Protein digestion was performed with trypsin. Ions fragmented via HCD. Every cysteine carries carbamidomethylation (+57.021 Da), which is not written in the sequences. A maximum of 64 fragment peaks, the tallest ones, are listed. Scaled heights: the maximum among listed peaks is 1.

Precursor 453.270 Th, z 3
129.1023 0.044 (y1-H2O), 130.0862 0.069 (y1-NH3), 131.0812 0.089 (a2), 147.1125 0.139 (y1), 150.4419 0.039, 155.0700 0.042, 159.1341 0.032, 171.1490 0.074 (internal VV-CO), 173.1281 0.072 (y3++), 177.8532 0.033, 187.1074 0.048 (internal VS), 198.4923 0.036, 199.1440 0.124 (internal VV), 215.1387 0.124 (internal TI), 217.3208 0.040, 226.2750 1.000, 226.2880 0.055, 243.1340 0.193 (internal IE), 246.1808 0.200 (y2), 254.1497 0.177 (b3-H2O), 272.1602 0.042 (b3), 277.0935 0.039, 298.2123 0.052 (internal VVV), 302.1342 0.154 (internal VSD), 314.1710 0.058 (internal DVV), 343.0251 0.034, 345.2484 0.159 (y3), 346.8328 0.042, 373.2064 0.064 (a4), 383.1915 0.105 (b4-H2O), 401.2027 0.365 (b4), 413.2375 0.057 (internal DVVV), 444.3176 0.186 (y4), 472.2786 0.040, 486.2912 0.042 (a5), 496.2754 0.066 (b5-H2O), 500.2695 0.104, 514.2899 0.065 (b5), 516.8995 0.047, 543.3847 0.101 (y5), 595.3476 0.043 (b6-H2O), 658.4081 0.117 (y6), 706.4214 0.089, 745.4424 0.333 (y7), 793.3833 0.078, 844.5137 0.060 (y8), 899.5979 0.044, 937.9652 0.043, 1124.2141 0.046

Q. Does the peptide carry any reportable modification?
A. No, there is none to report.

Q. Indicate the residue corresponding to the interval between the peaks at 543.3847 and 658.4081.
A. The spacing of 115.0234 matches aspartate (D), whose residue mass is 115.0269.

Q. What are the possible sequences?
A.
1. GTIEIVSDVVVVK, probability 0.99

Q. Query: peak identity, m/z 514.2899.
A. Identity of m/z 514.2899: b5 - the first 5 residues (GTIEI), charge 1+.

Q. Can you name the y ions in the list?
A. y1, y2, y3, y4, y5, y6, y7 and y8.